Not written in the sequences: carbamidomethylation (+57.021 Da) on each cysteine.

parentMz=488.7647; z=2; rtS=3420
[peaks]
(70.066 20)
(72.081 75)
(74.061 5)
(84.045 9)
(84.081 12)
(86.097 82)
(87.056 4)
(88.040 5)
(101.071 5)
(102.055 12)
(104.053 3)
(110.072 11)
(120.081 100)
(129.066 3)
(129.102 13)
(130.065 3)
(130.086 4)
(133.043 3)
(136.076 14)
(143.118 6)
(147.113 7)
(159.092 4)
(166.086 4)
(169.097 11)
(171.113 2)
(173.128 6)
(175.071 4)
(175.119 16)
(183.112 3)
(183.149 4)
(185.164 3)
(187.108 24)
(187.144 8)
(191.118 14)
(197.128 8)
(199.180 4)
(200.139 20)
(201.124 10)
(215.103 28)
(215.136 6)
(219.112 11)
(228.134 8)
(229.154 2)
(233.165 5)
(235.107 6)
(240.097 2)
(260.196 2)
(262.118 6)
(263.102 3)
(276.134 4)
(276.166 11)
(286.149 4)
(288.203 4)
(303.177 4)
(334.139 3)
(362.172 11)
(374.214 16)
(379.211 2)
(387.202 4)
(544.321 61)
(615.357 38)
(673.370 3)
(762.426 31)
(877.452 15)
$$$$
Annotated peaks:
immonium V	72.08
immonium Q-NH3	84.05
immonium L/I	86.10
immonium D	88.04
immonium Q	101.07
immonium F	120.08
int. AG	129.07
int. GL-CO	143.12
int. GL	171.11
y(1)	175.12
a(2)	187.11
int. FA-CO	191.12
b(2)	215.10
int. FA	219.11
int. DF-CO	235.11
int. DF	263.10
int. FAG	276.13
y(2)-NH3	286.15
y(2)	303.18
int. DFA	334.14
b(3)	362.17
y(3)	374.21
y(5)	544.32
y(6)	615.36
y(7)	762.43
y(8)	877.45
Best hit: VDFAGLAQR - confident
Mods: none | Precursor error: +1.1 ppm | Cleavages seen: 7 of 8 | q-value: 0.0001 | From protein: Aldehyde-alcohol dehydrogenase (GL50803_0093358, A8B3J7) | Protein positions: 582-590 | Species: Giardia intestinalis | Neutral mass: 975.515 Da

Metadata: Species of origin: Giardia lamblia ATCC 50803. Sample details: material: trophozoite cells; medium: TYI-S-33; strain: WB-C6; genotype: parental, metronidazole sensitive. Cleaved with trypsin. Note that the data were acquired on Q Exactive Plus with HCD fragmentation.